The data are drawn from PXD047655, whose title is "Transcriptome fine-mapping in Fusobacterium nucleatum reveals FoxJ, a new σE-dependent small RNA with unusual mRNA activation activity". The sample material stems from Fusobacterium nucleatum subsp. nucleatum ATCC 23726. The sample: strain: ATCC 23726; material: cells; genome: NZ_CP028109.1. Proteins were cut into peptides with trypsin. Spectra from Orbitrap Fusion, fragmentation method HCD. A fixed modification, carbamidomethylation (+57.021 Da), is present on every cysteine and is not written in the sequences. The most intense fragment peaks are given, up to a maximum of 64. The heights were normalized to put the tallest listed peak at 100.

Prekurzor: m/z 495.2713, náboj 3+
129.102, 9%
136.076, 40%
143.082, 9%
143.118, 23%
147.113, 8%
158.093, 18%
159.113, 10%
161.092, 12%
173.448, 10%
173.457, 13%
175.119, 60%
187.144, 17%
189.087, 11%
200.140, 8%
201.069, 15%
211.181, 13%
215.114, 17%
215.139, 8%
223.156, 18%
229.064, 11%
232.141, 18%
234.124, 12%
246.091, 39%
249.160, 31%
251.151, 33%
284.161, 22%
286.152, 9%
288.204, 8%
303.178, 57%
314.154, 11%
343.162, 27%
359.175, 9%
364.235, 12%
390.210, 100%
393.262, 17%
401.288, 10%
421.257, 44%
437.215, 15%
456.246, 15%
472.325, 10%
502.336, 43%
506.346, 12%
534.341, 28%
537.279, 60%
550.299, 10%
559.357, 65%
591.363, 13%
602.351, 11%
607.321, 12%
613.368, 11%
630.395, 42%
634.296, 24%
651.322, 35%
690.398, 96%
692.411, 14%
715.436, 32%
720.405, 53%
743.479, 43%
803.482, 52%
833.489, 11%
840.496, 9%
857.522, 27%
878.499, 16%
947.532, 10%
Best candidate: GLIHIGEINFSAGR
Assignment confidence: 0.99
Modifications: none
Error: -1.5 ppm
Share of listed intensity explained: 42%
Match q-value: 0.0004
Protein match: tRNA uridine 5-carboxymethylaminomethyl modification enzyme MnmG 2 (mnmG2, Q8RI88)
Species: Fusobacterium nucleatum
Neutral mass: 1482.792 Da
Explained peaks: {"y1": 175.119, "y2": 232.141, "y3": 303.178, "y4": 390.210, "y5": 537.279, "y6": 651.322, "b4": 421.257, "b5": 534.341, "b6": 591.363, "b7": 720.405, "b8": 833.489, "b9": 947.532, "y1-NH3": 158.093, "y2-NH3": 215.114, "y3-NH3": 286.152, "y6-NH3": 634.296, "a2": 143.118, "a4": 393.262, "a5": 506.346, "a7": 692.411, "int(LIH)": 364.235, "int(HIGE)": 437.215}
Likely co-fragmented peptide: MNLQTLLR (2+, m/z 494.78): b2 246.091, y2 288.204, b3 359.175, y3 401.288, y4 502.336, y5 630.395, y6 743.479, y7 857.522